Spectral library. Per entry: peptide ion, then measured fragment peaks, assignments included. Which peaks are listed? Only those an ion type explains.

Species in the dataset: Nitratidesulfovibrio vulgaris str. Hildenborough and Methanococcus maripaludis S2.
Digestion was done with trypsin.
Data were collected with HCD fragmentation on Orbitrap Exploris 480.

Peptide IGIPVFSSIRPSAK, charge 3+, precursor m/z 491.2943
120.081,8 immonium F
129.103,6 y1-H2O
130.086,3 y1-NH3
143.118,6 a2
147.113,4 y1
169.134,51 int PV-CO
171.113,13 b2
197.129,32 int PV
235.109,1 int FS
284.199,4 b3
344.198,5 int PVF
379.730,2 y7 2+
396.897,24 y11 3+
402.236,6 y4
423.247,3 y8 2+
431.233,3 int PVFS
487.774,2 y9-H2O 2+
496.781,30 y9 2+
546.316,16 y10 2+
558.342,5 y5
585.836,4 y11-H2O 2+
594.842,100 y11 2+
651.387,2 y12 2+
671.422,6 y6
679.892,5 y13 2+
758.451,12 y7
828.463,1 y8-NH3
845.486,32 y8
974.554,3 y9-H2O
975.538,3 y9-NH3
992.554,74 y9
1091.626,14 y10
1188.683,3 y11
Reliability: very strong, 99%

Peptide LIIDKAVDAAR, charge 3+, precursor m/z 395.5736
143.118,6 int AV-CO
158.094,3 y1-NH3
171.113,2 int AV
175.120,13 y1
199.181,97 a2
200.140,3 int KA
201.124,14 int ID-CO
227.176,18 b2
229.118,8 int ID
244.130,17 int DK
246.157,3 y2
315.168,5 int DKA
317.194,27 y3
365.715,43 y7 2+
414.720,4 y8-NH3 2+
423.229,44 y8 2+
428.253,11 int IDKA
432.221,34 y4
470.768,5 y9-H2O 2+
479.771,58 y9 2+
531.290,54 y5
536.313,23 y10 2+
602.328,100 y6
730.424,27 y7
828.429,2 y8-NH3
845.450,43 y8
Reliability: very strong, 99%